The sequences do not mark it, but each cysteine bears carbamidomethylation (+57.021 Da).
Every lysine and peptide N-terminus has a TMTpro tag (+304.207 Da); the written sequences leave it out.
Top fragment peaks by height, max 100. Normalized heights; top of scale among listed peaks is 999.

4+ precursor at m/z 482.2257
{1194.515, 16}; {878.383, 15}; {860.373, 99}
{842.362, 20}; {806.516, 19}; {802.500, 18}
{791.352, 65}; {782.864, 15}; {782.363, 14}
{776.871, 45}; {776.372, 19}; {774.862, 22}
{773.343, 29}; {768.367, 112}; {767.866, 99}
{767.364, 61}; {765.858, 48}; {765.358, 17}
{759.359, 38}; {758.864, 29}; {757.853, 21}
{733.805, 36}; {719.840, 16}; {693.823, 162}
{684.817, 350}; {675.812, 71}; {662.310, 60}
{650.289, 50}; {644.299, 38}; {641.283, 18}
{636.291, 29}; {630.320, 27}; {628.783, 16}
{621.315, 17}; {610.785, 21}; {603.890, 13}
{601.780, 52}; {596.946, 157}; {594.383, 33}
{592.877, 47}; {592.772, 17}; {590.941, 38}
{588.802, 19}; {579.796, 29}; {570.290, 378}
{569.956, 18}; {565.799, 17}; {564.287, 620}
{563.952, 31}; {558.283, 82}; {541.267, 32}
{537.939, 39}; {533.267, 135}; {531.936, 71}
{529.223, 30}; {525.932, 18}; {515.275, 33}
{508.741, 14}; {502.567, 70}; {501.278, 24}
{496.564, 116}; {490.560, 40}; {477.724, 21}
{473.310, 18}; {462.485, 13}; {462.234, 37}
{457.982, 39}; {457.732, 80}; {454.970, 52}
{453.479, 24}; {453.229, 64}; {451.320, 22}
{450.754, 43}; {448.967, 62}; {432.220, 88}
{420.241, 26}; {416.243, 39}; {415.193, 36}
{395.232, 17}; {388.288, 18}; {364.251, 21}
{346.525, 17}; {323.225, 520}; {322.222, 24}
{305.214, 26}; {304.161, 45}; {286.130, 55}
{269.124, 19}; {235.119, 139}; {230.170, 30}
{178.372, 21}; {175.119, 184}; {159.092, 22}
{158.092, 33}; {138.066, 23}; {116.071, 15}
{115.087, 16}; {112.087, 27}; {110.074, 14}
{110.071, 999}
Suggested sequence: HPSWRS[Phospho]EETQER (uncertain, 50%); HPS[Phospho]WRSEETQER (uncertain, 45%)
Too few site-determining ions to place the modification firmly.
From protein: Eukaryotic translation initiation factor 4B (Eif4b, Q8BGD9)
Protein positions: 404-415
Protein's organism: Mus musculus
Precursor neutral mass: 1924.874 Da
Ion assignments (first sequence):
- 110.071: imm(H)
- 175.119: y(1)+
- 693.823: y(11)-H3PO4++
- 533.267: y(4)+
- 860.373: y(7)-H3PO4+
- 432.220: y(3)+
- 457.732: parent-H3PO4++++
- 791.352: y(6)+
- 662.310: y(5)+
- 601.780: y(9)-H3PO4++
- 304.161: y(2)+
- 457.982: parent-H3PO4++++ 13C
- 644.299: y(5)-H2O+
- 415.193: y(3)-NH3+
- 733.805: y(11)-H2O++
- 158.092: y(1)-NH3+
- 773.343: y(6)-H2O+
- 112.087: imm(R-NH3)
- 305.214: intact tag
- 159.092: imm(W)
- 477.724: parent-H2O++++
- 508.741: y(8)-H3PO4++

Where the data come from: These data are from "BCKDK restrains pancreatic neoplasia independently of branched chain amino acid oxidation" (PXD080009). The specimen is from Mus musculus. Conditions of this sample: material: pancreas tissue; extract: phosphopeptide enrichment (Fe-NTA). Proteins were proteolysed with trypsin. The fragmentation method was HCD, and the measurements were made on Orbitrap Fusion Lumos.